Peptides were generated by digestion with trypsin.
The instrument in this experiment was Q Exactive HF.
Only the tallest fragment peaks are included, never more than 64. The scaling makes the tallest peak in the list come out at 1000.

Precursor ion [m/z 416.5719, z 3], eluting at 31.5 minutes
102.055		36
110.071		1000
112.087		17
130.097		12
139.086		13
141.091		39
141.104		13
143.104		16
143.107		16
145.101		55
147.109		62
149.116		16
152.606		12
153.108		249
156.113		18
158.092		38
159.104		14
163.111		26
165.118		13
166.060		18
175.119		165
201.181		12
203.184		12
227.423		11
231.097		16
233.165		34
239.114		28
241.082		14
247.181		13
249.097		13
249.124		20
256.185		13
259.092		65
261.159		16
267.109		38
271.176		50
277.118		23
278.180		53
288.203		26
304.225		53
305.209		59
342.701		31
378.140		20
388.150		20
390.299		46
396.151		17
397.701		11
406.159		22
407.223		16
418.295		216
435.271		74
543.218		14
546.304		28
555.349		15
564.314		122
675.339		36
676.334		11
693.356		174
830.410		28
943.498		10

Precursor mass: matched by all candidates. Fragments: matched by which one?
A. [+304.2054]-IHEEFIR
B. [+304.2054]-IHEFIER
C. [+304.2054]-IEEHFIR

Chosen: A ([+304.2054]-IHEEFIR). The number of matched b and y ions is 11 for A, 8 for B and 6 for C.

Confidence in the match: 99%
Peak labels: 110.071 = immonium H; 418.295 = b1; 693.356 = y5; 175.119 = y1; 564.314 = y4; 435.271 = y3; 259.092 = EE internal; 278.180 = b2(2+); 271.176 = y2-17; 390.299 = a1; 267.109 = HE internal; 158.092 = y1-17; 675.339 = y5-18; 102.055 = immonium E; 233.165 = FI-28 internal; 342.701 = b3(2+); 546.304 = y4-18; 239.114 = HE-28 internal; 830.410 = y6; 288.203 = y2; 277.118 = EF internal; 406.159 = EEF internal; 249.124 = EF-28 internal; 378.140 = HEE-18 internal; 388.150 = EEF-18 internal; 396.151 = HEE internal; 112.087 = immonium R-17; 231.097 = EE-28 internal; 261.159 = FI internal; 407.223 = b4(2+); 555.349 = b2; 241.082 = EE-18 internal; 543.218 = HEEF internal; 249.097 = HE-18 internal; 676.334 = y5-17